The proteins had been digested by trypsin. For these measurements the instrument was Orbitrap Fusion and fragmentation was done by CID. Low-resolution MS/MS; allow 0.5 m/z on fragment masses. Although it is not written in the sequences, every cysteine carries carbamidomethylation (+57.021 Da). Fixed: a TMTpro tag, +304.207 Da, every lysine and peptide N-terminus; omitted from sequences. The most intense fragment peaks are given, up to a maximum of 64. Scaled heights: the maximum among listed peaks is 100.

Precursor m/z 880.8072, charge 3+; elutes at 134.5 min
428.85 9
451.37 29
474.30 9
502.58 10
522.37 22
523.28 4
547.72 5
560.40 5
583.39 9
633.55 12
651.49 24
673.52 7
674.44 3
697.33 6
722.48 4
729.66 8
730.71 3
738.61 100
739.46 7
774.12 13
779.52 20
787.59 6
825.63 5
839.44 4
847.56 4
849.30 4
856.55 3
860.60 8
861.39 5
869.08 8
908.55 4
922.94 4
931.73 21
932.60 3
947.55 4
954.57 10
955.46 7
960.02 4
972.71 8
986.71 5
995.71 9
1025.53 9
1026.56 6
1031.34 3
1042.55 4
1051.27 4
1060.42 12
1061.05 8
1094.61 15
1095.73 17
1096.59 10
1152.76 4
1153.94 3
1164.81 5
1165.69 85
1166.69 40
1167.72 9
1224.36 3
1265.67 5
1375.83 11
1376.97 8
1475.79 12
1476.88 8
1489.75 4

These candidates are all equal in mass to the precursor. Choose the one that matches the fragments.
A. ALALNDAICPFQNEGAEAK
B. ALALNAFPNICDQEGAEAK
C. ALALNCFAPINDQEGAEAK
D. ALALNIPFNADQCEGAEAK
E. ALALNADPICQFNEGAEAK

Which one? C, ALALNCFAPINDQEGAEAK. Matched ions (b and y): 9 for A, 10 for B, 20 for C, 9 for D and 10 for E.

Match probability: 99%
Marked peaks: 738.61 [y(11)(2+)], 1165.69 [b(8)], 1166.69 [b(8)+i], 451.37 [y(1)], 651.49 [y(3)], 522.37 [y(2)], 931.73 [b(14)(2+)], 779.52 [y(5)], 1095.73 [b(18)(2+)], 1094.61 [b(7)], 774.12 [y(12)(2+)], 1060.42 [b(17)(2+)], 633.55 [y(9)(2+)], 1475.79 [y(11)], 1375.83 [b(10)], 474.30 [b(6)(2+)], 583.39 [b(8)(2+)], 995.71 [b(16)(2+)], 1476.88 [y(11)+i], 1376.97 [b(10)+i], 673.52 [b(4)], 787.59 [b(5)], 1265.67 [y(9)], 560.40 [b(3)], 986.71 [b(16)-18(2+)], 947.55 [b(6)], 847.56 [y(13)(2+)], 722.48 [y(4)], 908.55 [y(6)], 523.28 [y(2)+i], 960.02 [b(15)(2+)], 1489.75 [b(11)], 674.44 [b(4)+i]